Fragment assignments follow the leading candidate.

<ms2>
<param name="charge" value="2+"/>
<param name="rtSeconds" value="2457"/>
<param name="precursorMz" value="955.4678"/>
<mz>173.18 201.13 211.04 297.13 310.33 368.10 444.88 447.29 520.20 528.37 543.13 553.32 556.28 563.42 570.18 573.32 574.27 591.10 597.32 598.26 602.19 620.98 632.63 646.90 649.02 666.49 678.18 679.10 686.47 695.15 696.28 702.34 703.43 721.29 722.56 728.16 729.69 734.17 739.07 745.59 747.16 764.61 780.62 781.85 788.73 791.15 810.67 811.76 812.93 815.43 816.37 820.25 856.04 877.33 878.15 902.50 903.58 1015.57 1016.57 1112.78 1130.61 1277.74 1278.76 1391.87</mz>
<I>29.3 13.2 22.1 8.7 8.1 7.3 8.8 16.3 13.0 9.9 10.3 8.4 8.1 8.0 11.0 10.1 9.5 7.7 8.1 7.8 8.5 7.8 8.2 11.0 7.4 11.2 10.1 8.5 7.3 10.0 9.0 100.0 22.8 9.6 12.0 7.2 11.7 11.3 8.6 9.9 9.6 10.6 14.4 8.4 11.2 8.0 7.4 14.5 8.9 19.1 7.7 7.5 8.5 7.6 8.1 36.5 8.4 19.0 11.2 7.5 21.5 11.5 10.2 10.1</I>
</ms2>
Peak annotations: 310.33 is y2+ +YK, 447.29 is y3+ +H, 702.34 is y6+ +PGT, 815.43 is y7+ +L, 902.50 is y8+ +S, 1015.57 is y9+ +I, 1130.61 is y10+ +D, 1277.74 is y11+ +F, 201.13 is b2+ +SL, 1112.78 is y10-H2O+, 877.33 is b9-H2O+, 173.18 is a2+, 703.43 is y6+ 13C, 816.37 is y7+ 13C, 903.58 is y8+ 13C, 1016.57 is y9+ 13C, 1278.76 is y11+ 13C
Candidate: SLSSGSNFDISLPGTHYK
Assignment confidence: near certain
Runners-up: none close
Modified residues: none
Formula: C84H128N22O29
Calculated mass: 1908.9218 Da
Error: -0.4 ppm
Intensity explained: 43%
Bonds covered: 9 of 17
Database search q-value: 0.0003
Taxon: Ruminiclostridium cellulolyticum
Order taken from the database: S1-L2, S3-N7, P13-T15, Y17-K18

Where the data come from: Proteolysis was carried out with trypsin. Note that the data were acquired on LTQ Orbitrap Elite with HCD fragmentation. Low-resolution MS/MS; allow 0.5 m/z on fragment masses.